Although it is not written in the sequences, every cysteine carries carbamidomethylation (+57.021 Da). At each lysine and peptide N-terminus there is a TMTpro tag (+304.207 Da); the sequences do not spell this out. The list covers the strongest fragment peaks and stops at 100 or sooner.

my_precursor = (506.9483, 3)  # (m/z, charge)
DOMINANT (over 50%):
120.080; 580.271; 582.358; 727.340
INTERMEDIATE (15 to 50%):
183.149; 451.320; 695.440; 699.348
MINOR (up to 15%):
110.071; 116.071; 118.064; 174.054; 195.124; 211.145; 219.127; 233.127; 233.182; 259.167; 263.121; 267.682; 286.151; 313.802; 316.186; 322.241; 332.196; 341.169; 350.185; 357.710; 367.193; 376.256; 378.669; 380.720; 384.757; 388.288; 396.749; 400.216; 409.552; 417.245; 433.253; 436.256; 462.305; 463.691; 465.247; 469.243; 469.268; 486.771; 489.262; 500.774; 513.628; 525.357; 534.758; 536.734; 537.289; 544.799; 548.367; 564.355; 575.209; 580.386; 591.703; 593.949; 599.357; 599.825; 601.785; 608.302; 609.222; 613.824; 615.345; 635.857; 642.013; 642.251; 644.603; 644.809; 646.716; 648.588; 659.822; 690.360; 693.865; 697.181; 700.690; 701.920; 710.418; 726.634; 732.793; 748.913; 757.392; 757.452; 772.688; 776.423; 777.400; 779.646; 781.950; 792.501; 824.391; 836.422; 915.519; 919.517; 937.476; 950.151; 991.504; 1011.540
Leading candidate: CDFPIMK (confidence 99%)
Modifications: only the fixed ones
Calculated monoisotopic mass: 1517.8231 Da
Matched intensity: 57%
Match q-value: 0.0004
Taxon: Homo sapiens
Precursor neutral mass: 1517.823 Da
Fragment assignments: 580.271 [b2], 582.358 [y2], 727.340 [b3], 120.080 [F immonium], 451.320 [y1], 183.149 [internal-PI-28], 699.348 [a3], 695.440 [y3], 792.501 [y4], 396.749 [y4^2+], 465.247 [b1], 211.145 [internal-PI], 937.476 [b5], 824.391 [b4]

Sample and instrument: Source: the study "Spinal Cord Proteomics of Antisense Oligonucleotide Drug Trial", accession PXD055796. The sample comes from Homo sapiens. The sample: run type: fraction series; material: spinal cord tissue; extract: high-pH reversed-phase peptide fraction; fraction: 05. The digesting enzyme was trypsin. Acquisition: HCD on Orbitrap Astral.